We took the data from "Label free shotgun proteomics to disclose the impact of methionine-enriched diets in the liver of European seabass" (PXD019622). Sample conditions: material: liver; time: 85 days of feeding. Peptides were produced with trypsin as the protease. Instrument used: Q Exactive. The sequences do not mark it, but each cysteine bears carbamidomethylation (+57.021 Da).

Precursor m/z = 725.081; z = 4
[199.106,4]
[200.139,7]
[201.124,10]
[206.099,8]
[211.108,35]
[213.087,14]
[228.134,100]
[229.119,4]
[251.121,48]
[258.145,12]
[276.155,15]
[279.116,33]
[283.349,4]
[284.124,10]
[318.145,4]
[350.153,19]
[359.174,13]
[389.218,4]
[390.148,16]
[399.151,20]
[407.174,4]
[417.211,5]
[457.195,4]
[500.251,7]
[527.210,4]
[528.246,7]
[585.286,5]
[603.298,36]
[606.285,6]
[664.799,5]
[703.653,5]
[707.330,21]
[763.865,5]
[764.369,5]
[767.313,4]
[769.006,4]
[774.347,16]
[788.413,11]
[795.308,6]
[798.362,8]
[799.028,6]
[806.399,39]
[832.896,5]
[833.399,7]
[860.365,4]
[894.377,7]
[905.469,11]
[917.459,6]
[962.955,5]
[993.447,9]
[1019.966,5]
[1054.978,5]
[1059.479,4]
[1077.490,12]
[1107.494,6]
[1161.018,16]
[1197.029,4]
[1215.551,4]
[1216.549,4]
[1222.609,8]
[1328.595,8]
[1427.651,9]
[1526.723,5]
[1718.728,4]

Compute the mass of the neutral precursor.
Applying (m/z − 1.00728) × 4 yields 2896.295 Da.

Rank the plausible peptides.
VQMFAPDADQMHVVNHCEGKPTEEK 0.99

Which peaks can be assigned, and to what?
| m/z | ion |
|---|---|
| 276.155 | y2 |
| 603.298 | y5 |
| 788.413 | y7 |
| 917.459 | y8 |
| 1077.490 | y9 |
| 1328.595 | y11 |
| 664.799 | y11++ |
| 1427.651 | y12 |
| 1526.723 | y13 |
| 763.865 | y13++ |
| 1054.978 | y18++ |
| 703.653 | y18+++ |
| 1161.018 | y20++ |
| 774.347 | y20+++ |
| 228.134 | b2 |
| 359.174 | b3 |
| 258.145 | y2-H2O |
| 585.286 | y5-H2O |
| 1059.479 | y9-H2O |
| 211.108 | b2-NH3 |
| 200.139 | a2 |
| 199.106 | int PT |
| 213.087 | int PD |
| 251.121 | int MF-CO |
| 279.116 | int MF |
| 284.124 | int APD |
| 350.153 | int MFA |
| 399.151 | int PDAD |
| 407.174 | int QMF |
| 457.195 | int PTEE |
| 527.210 | int PDADQ |
| 764.369 | y13++ 13C |

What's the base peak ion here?
At m/z 228.134 the ion is b2, which denotes the first 2 residues (VQ), charge 1+.

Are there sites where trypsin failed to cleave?
There are none.

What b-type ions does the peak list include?
b2 and b3.